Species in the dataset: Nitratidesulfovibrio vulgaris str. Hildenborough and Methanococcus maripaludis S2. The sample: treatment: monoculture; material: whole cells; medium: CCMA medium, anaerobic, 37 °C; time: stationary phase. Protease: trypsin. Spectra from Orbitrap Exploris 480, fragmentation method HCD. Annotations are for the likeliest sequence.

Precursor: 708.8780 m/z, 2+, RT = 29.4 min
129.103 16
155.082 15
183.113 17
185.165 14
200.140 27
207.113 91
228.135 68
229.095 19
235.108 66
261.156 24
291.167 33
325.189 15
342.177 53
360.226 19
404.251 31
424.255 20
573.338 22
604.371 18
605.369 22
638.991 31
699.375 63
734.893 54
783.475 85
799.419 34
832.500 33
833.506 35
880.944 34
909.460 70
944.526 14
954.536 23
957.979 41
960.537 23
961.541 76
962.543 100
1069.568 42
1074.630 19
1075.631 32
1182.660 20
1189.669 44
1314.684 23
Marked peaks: 207.113: a2+, 783.475: y7+, 235.108: b2+, 1069.568: y10+, 261.156: y2+, 954.536: y9+, 573.338: y5+, 424.255: internal PINV, 1182.660: y11+, 360.226: y3+, 129.103: y1-H2O+, 325.189: internal NPI
What it could be:
1. SFIDGNPINVVNK [99%]
Modified residues: none
Elemental formula: C63H101N17O20
Precursor error: +0.4 ppm
Bonds covered: 7 of 12
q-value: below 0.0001
Protein: 2-hydroxyacid dehydrogenase, D-isomer specific (MMP0870, Q6LYW5)
Protein positions: 306-318
Order taken from the database: S1-F2, G5-N6, P7-I8, N9-V10, N12-K13
Probably co-isolated: LNNIENLTVLGSK (2+, m/z 707.90): 228.135: b2+, 291.167: y3+, 342.177: b3+, 404.251: y4+, 604.371: y6+, 960.537: y9+